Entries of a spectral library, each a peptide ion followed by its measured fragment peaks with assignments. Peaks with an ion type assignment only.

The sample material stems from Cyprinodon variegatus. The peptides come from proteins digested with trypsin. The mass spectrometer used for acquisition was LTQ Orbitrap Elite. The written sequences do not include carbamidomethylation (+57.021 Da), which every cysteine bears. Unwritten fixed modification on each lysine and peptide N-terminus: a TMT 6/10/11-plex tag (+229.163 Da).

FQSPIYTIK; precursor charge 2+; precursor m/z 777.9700
<pre>
120.081; 4.8 [Imm-F]
136.076; 5.7 [Imm-Y]
230.170; 100.0 [tag ion]
349.244; 15.2 [a1]
374.208; 4.2 [internal PIY]
376.275; 26.7 [y1]
377.238; 35.8 [b1]
475.256; 3.5 [internal PIYT]
477.303; 5.4 [a2]
489.358; 6.6 [y2]
505.297; 29.1 [b2]
564.333; 11.9 [a3]
574.317; 6.1 [b3-H2O]
590.406; 13.6 [y3]
592.329; 28.9 [b3]
753.471; 16.2 [y4]
774.471; 5.4 [a5]
802.462; 15.9 [b5]
866.544; 3.8 [y5]
937.529; 6.6 [a6]
963.601; 9.3 [y6]
965.528; 3.8 [b6]
1050.634; 7.4 [y7]
</pre>
Assignment confidence: 0.99